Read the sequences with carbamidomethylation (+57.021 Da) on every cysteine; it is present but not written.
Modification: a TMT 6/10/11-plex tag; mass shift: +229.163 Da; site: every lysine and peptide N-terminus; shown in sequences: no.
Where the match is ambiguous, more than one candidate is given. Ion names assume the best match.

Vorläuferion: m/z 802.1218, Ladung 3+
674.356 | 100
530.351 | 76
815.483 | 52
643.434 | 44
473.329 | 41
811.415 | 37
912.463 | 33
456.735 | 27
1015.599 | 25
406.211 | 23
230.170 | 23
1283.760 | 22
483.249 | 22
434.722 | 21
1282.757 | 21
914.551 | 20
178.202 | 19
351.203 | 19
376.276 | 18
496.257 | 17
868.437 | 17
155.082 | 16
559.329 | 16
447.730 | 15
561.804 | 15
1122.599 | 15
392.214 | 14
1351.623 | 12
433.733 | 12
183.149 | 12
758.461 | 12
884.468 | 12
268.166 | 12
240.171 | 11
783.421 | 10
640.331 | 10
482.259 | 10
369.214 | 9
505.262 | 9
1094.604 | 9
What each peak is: 376.276 [y1], 473.329 [y2], 530.351 [y3], 643.434 [y4], 758.461 [y5], 815.483 [y6], 914.551 [y7], 1015.599 [y8], 1282.757 [y11], 559.329 [b3], 674.356 [b4], 811.415 [b5], 406.211 [b5²⁺], 912.463 [b6], 456.735 [b6²⁺], 505.262 [b7²⁺], 1122.599 [b8], 561.804 [b8²⁺], 447.730 [b6-H2O²⁺], 496.257 [b7-H2O²⁺], 783.421 [a5], 884.468 [a6], 1094.604 [a8], 155.082 [internal PG], 268.166 [internal LPG], 369.214 [internal PGIT], 230.170 [whole tag], 1283.760 [y11 13C]
Call: SLEDHTPLPGITVGDIGPK
Certainty: 99%
Alternatives: none in contention
Chemical formula: C102[13C]8H180N24[15N]2O33 | Explained intensity: 80% | Backbone bonds with an ion: 14 of 18 | From protein: Peroxisomal acyl-coenzyme A oxidase 2 (Acox2, Q9QXD1) | Organism: Mus musculus

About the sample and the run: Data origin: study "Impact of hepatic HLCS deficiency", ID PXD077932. Sampled organism(s): Mus musculus. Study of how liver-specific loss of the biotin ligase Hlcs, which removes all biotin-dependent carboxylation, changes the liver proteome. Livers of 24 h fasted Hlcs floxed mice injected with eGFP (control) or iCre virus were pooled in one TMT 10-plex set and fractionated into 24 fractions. Sample details: run type: fraction series; material: liver; genotype: Hlcs floxed; time: 24 h fasted; tmt mix: eGFP-injected control and iCre-injected Hlcs liver knockout; fraction: 5. Digestion: trypsin. Spectra from Orbitrap Fusion Lumos, fragmentation method HCD.